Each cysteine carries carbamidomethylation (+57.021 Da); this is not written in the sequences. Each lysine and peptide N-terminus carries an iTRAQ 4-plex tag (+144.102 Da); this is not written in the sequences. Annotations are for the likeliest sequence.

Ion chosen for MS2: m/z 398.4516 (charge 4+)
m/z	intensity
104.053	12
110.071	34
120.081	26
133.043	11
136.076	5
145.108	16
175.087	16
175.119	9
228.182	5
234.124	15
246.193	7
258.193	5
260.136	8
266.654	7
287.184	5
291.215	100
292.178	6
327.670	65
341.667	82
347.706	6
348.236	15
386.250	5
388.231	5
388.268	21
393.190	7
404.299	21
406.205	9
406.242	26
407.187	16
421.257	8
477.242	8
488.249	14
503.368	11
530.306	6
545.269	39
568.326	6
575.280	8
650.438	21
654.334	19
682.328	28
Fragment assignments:
| m/z | ion |
|---|---|
| 291.215 | y1 |
| 406.242 | y2 |
| 260.136 | b1 |
| 488.249 | b3 |
| 545.269 | b4 |
| 682.328 | b5 |
| 341.667 | b5^2 |
| 407.187 | b6^2 |
| 388.231 | y2-H2O |
| 654.334 | a5 |
| 104.053 | imm. M |
| 110.071 | imm. H |
| 133.043 | imm. C(cam) |
| 145.108 | tag ion |
ID: DIDGHMVCLDK - 0.99
Modified residues: only the fixed ones; Precursor mass error: -0.8 ppm; Matched intensity: 56%; Bonds covered: 7 of 10; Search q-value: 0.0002; Protein: Phospholipid hydroperoxide glutathione peroxidase GPX4 (Gpx4, O70325); Location: 48-58; Taxon: Mus musculus; Measured neutral mass: 1589.777 Da; Residues the ladder does not order: I2-D3, V7-L9

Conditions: This sample is of Mus musculus origin. Sample details: material: sperm; itraq mix: Cmtm4 knockout and wild type. Digestion enzyme: trypsin. The instrument was Q Exactive.